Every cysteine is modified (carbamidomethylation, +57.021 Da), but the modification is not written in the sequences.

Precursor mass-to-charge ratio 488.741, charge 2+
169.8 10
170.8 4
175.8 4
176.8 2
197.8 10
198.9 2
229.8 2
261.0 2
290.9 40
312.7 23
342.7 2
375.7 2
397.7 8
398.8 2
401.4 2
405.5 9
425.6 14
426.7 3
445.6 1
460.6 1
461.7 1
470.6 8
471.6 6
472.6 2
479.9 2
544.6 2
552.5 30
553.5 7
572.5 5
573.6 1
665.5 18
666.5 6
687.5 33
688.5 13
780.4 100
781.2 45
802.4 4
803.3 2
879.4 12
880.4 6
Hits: {"PVDLFDDR": "99%"}
Modified residues: none | Formula: C43H65N11O15 | Monoisotopic mass: 975.4662 Da | Matched intensity: 69% | Bond coverage: 7 of 7 | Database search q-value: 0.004 | Specificity: one end was not made by the enzyme | Residues the ladder does not order: none
Peak assignments: 405.5 = y3, 425.6 = b4, 426.7 = b4 13C, 552.5 = y4, 553.5 = y4 13C, 572.5 = b5, 573.6 = b5 13C, 665.5 = y5, 666.5 = y5 13C, 687.5 = b6, 688.5 = b6 13C, 780.4 = y6, 781.2 = y6 13C, 802.4 = b7, 803.3 = b7 13C, 879.4 = y7, 880.4 = y7 13C

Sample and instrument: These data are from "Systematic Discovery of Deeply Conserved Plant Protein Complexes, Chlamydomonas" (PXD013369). Species of origin: Chlamydomonas reinhardtii. Sample conditions: run type: fraction series; material: whole cells; fraction: 50. Digested with trypsin. Fragmentation: CID. Fragments were measured at unit resolution, so match them within 0.5 m/z.